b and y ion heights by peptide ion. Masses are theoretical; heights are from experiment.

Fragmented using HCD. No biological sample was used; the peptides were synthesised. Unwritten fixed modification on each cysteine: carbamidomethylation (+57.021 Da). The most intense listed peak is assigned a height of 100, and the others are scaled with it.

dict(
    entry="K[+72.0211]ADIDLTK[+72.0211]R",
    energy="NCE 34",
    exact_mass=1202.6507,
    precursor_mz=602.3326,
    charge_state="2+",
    x=[175.119, 272.160, 375.235, 387.187, 476.283, 500.271, 502.275, 589.367, 615.298, 704.394, 817.478, 932.505, 1003.542],
    i=[19, 22, 6, 47, 14, 2, 1, 34, 3, 51, 34, 100, 49],
    label=["y1", "b2", "y2", "b3", "y3", "b4", "y8^2", "y4", "b5", "y5", "y6", "y7", "y8"]
)

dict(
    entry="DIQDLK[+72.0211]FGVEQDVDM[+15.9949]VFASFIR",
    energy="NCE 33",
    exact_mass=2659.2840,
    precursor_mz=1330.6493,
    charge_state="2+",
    x=[175.119, 229.118, 288.203, 357.177, 472.204, 522.303, 585.288, 740.409, 1443.694],
    i=[93, 39, 42, 85, 100, 46, 31, 55, 32],
    label=["y1", "b2", "y2", "b3", "b4", "y4", "b5", "y6", "y12"]
)

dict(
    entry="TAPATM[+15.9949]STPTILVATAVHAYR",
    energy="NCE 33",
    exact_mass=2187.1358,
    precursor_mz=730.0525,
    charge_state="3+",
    x=[173.092, 175.119, 270.145, 273.643, 323.177, 338.182, 358.696, 409.219, 444.738, 494.272, 546.278, 550.814, 645.347, 706.406, 716.384, 756.930, 777.345, 800.446, 817.432, 888.469, 890.469, 924.488, 960.006, 975.445, 987.537, 1088.529, 1100.621, 1213.705, 1314.753, 1411.806, 1599.885],
    i=[12, 22, 13, 8, 5, 13, 3, 24, 9, 7, 32, 5, 31, 11, 29, 2, 2, 4, 62, 100, 8, 4, 2, 5, 62, 3, 40, 5, 2, 28, 3],
    label=["b2", "y1", "b3", "y4^2", "y5^2", "y2", "y6^2", "y3", "y8^2", "y9^2", "y4", "y10^2", "y5", "y13^2", "y6", "y14^2", "b8", "y15^2", "y7", "y8", "b18^2", "y17^2", "y18^2", "b10", "y9", "b11", "y10", "y11", "y12", "y13", "y15"]
)

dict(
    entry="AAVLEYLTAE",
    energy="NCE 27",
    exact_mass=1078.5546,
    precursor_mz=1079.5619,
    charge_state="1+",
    x=[148.060, 219.098, 242.150, 320.145, 355.234, 433.229, 484.277, 596.293, 647.340, 725.335, 760.424, 838.419, 861.472, 932.509],
    i=[2, 3, 24, 9, 21, 4, 56, 13, 100, 3, 36, 2, 23, 8],
    label=["y1", "y2", "b3", "y3", "b4", "y4", "b5", "y5", "b6", "y6", "b7", "y7", "b8", "b9"]
)

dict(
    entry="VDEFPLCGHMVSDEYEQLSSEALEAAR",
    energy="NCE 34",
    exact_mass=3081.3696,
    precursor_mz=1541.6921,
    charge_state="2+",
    x=[175.119, 215.103, 246.156, 317.193, 344.145, 446.236, 491.214, 559.320, 630.357, 759.400, 846.432, 933.464, 1046.548, 1055.462, 1082.994, 1174.606, 1186.502, 1191.521, 1285.570, 1296.589, 1303.649, 1466.712, 1487.629, 1595.755, 1710.782, 1797.814, 1896.882],
    i=[55, 42, 15, 59, 74, 32, 28, 20, 55, 26, 56, 100, 43, 43, 21, 40, 57, 15, 28, 65, 38, 27, 26, 47, 19, 88, 51],
    label=["y1", "b2", "y2", "y3", "b3", "y4", "b4", "y5", "y6", "y7", "y8", "y9", "y10", "b9", "y19^2", "y11", "b10", "y21^2", "b11", "y23^2", "y12", "y13", "b13", "y14", "y15", "y16", "y17"]
)

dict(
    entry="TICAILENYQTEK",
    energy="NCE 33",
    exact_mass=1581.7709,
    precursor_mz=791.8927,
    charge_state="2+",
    x=[147.113, 215.139, 276.155, 375.170, 377.203, 446.207, 505.262, 559.291, 668.325, 782.368, 911.411, 1024.495, 1078.524, 1137.579, 1208.616, 1368.646],
    i=[8, 31, 5, 29, 23, 28, 17, 6, 20, 32, 56, 100, 1, 49, 33, 38],
    label=["y1", "b2", "y2", "b3", "y3", "b4", "y4", "b5", "y5", "y6", "y7", "y8", "b9", "y9", "y10", "y11"]
)